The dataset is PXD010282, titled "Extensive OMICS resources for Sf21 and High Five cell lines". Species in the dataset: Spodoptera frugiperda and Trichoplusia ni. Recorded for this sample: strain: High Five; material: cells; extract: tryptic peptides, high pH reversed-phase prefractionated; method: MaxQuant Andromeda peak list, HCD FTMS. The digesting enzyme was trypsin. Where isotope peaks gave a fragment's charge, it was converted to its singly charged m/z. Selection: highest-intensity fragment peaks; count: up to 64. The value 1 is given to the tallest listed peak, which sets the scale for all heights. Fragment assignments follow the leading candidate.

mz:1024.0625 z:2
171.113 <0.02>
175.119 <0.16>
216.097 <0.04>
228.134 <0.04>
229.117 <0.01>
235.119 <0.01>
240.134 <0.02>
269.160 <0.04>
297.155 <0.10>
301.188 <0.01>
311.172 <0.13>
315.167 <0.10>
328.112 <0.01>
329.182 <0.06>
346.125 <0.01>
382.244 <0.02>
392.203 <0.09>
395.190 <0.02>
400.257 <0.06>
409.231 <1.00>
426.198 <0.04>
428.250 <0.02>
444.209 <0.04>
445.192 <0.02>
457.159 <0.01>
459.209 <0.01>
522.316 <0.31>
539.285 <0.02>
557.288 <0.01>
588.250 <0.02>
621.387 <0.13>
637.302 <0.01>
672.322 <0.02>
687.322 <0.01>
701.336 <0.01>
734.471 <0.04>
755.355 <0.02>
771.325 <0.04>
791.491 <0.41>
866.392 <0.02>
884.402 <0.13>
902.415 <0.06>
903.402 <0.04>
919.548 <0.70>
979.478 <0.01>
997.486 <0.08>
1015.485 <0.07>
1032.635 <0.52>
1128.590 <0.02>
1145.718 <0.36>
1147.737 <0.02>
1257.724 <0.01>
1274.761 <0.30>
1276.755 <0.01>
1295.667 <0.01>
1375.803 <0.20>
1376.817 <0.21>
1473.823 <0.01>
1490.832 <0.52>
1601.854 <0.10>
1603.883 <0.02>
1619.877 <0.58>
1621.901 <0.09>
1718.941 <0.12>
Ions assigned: y1 (175.119); y3 (409.231); y4 (522.316); y5 (621.387); y6 (734.471); y7 (791.491); y8 (919.548); y9 (1032.635); y10 (1145.718); y11 (1274.761); y12 (1375.803); y13 (1490.832); y14 (1619.877); y15 (1718.941); b2 (171.113); b3 (228.134); b4 (329.182); b5 (428.250); b6 (557.288); b7 (672.322); b9 (902.415); b10 (1015.485); b11 (1128.590); y3-NH3 (392.203); y11-NH3 (1257.724); y13-NH3 (1473.823); y14-H2O (1601.854); b4-H2O (311.172); b6-H2O (539.285); b8-H2O (755.355); b9-H2O (884.402); b10-H2O (997.486); b13-H2O (1295.667); a4 (301.188); a5 (400.257); int. GGT (216.097); int. VE (229.117); int. PH (235.119); int. GGTV (315.167); int. EDT-H2O (328.112); int. EDT (346.125); int. TVED (445.192); int. DTEL (459.209); y12 iso1 (1376.817)
Top candidate: IGGTVEDTELIQGLVIPHR - firm
Backbone bonds with an ion: 16 of 18 | Protein match: T-complex protein 1 subunit delta (LOC113497142, A0A7E5VVN0) | Residues: 210-228 | Precursor neutral mass: 2046.110 Da